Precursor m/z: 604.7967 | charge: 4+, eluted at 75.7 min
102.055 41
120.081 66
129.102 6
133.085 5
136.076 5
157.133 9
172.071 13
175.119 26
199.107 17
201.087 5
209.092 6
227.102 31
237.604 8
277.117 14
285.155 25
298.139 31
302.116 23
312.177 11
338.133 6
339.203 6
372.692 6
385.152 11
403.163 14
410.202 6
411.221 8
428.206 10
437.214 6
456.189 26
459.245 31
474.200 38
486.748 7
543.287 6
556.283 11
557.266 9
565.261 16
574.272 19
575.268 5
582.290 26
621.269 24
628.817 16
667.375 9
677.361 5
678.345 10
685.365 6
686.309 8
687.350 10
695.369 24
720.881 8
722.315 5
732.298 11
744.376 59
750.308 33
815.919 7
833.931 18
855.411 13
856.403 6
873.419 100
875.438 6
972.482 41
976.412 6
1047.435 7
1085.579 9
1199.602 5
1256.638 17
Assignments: 873.42 y7, 120.08 imm. F, 744.38 y6, 102.06 imm. E, 972.48 y8, 474.20 b5, 750.31 b7, 227.10 int. EP, 298.14 int. PEA, 459.25 y3, 175.12 y1, 582.29 int. PEALGN, 456.19 b5-H2O, 285.16 int. LGN, 621.27 b6, 302.12 b3, 574.27 y4, 833.93 y15++, 1256.64 y11, 199.11 int. EP-CO, 628.82 y11++, 403.16 b4, 277.12 int. FE, 172.07 int. GN, 855.41 y7-H2O, 732.30 b7-H2O, 385.15 b4-H2O, 312.18 y2, 556.28 y15+++, 428.21 y7-H2O++, 687.35 y5, 557.27 b6-CH4SO, 1085.58 y9, 411.22 int. PEAL, 686.31 b7-CH4SO, 720.88 y13++, 1047.44 b10, 486.75 y8++, 410.20 b5-CH4SO, 856.40 y7-NH3, 437.21 y7++, 976.41 b9, 209.09 int. EP-H2O, 685.37 y12++, 543.29 y9++, 372.69 y6++, 1199.60 y10, 722.32 a7, 201.09 int. EA, 575.27 y4 13C
Proposed peptide: PGM(ox)TAFEPEALGNLVEGLDFHR
Confidence: likely
Other possibilities: P(ox)GMTAFEPEALGNLVEGLDFHR - long shot
Positional isomers that this scan does not fully resolve.

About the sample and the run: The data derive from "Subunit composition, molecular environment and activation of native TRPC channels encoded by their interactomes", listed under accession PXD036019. Species listed for the study: Mus musculus and Rattus norvegicus. Recorded for this sample: material: brain plasma membrane-enriched fraction; genotype: TRPC1 knockout; treatment: affinity purification with anti-TRPC1 antibodies (1A+1B); extract: solubilised in ComplexioLyte CL-91. Proteins were digested with trypsin.